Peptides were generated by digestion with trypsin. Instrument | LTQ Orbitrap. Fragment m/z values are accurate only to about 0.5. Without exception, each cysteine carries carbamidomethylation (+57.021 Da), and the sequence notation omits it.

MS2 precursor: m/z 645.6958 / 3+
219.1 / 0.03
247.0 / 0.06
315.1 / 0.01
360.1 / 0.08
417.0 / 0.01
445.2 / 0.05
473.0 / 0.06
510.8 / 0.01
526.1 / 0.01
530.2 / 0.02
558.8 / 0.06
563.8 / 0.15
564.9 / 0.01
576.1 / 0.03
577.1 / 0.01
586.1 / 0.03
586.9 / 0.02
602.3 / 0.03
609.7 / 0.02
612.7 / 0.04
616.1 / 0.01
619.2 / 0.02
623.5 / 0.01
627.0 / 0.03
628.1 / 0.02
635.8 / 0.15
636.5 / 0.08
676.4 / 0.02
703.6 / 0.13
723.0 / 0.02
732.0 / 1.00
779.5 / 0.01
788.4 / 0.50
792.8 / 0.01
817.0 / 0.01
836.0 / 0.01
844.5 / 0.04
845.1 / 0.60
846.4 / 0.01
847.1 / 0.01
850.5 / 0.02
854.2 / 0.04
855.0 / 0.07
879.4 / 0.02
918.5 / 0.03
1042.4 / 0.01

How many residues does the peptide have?
Residue count: 19.

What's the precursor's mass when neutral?
1934.066 Da, where the mass equals 3 times (m/z − 1.00728).

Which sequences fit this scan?
VFLIGDSSGGNLVHHVGAR (prob. 99%)

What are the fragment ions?
m/z 219.1: a2
m/z 247.0: b2
m/z 360.1: b3
m/z 473.0: b4
m/z 558.8: y11^2+
m/z 563.8: y17^3+
m/z 602.3: y12^2+
m/z 612.7: y18^3+
m/z 703.6: y14^2+
m/z 732.0: y15^2+
m/z 788.4: y16^2+
m/z 845.1: y17^2+
m/z 918.5: y18^2+

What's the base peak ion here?
m/z 732.0 corresponds to y15^2+, i.e. the last 15 residues (GDSSGGNLVHHVGAR), charge 2+.